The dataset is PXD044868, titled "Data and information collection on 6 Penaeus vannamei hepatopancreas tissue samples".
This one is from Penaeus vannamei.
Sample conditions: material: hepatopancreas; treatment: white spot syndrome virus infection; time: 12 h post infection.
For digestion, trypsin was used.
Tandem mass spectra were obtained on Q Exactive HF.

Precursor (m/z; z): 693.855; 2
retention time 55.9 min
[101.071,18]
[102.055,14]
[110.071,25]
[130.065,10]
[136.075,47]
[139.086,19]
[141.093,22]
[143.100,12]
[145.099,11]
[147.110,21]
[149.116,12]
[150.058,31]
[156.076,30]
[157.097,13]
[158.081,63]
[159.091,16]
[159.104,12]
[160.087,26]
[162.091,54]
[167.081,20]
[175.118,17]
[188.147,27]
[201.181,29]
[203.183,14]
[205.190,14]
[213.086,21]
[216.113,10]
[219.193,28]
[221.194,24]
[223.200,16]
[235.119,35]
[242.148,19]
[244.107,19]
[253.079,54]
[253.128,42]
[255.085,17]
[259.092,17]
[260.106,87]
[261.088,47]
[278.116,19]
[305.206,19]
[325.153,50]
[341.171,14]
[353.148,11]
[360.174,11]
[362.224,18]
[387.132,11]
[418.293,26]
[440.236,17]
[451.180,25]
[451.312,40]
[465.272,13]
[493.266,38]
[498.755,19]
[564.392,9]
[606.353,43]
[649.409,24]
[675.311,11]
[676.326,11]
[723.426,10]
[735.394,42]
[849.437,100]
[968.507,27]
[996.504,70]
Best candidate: (itraq8)-GMLENFIQM, 0.99
Modified residues: an iTRAQ 8-plex tag on the N-terminus; Molecular formula: C54[13C]7H99N14[15N]O17S2; Matched intensity: 33%; Bond coverage: 7 of 8; Protein match: Trehalase (C7M84_011816, A0A3R7MUE6); Protein positions: 131-139; Termini: one end was not made by the enzyme; Stretches of unproven order: G1-M2
Fragment ions:
y1: 150.058
y2: 278.116
b2: 493.266
b3: 606.353
b4: 735.394
b5: 849.437
b6: 996.504
y2-H2O: 260.106
y2-NH3: 261.088
a2: 465.272
a6: 968.507
Imm-Q: 101.071
Imm-E: 102.055